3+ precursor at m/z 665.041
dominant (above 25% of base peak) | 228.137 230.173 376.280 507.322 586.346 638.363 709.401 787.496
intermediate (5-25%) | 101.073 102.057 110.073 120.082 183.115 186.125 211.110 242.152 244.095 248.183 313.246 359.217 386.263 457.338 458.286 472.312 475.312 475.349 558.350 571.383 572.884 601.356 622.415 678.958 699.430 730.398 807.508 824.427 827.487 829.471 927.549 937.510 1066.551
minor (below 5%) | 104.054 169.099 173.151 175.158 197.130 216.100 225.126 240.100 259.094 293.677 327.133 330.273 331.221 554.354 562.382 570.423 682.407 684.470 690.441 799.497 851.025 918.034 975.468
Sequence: LNVK(+229.16)NEELDAMMK(+229.16)
Posterior probability: 99%
Mods: a TMT 6/10/11-plex tag on K4 and a TMT 6/10/11-plex tag on K13 | Chemical formula: C80[13C]8H151N19[15N]2O26S2 | Calculated monoisotopic mass: 1992.0790 Da | Share of listed intensity explained: 48% | Backbone bonds with an ion: 9 of 12 | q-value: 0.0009
Labelled peaks:
* 376.280 = y(1)
* 507.322 = y(2)
* 638.363 = y(3)
* 709.401 = y(4)
* 824.427 = y(5)
* 937.510 = y(6)
* 1066.551 = y(7)
* 228.137 = b(2)
* 684.470 = b(4)
* 927.549 = b(6)
* 211.110 = b(2)-NH3
* 571.383 = int. NVK(+229.16)
* 601.356 = int. K(+229.16)NE
* 730.398 = int. K(+229.16)NEE
* 102.057 = Imm-E
* 104.054 = Imm-M
* 230.173 = intact tag

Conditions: The sample: organism: Mus musculus; material: skin; treatment: vehicle (propylene glycol, ethanol, water); time: 1 week; fraction: 4. The sample was digested using trypsin. Instrument: Q Exactive, HCD.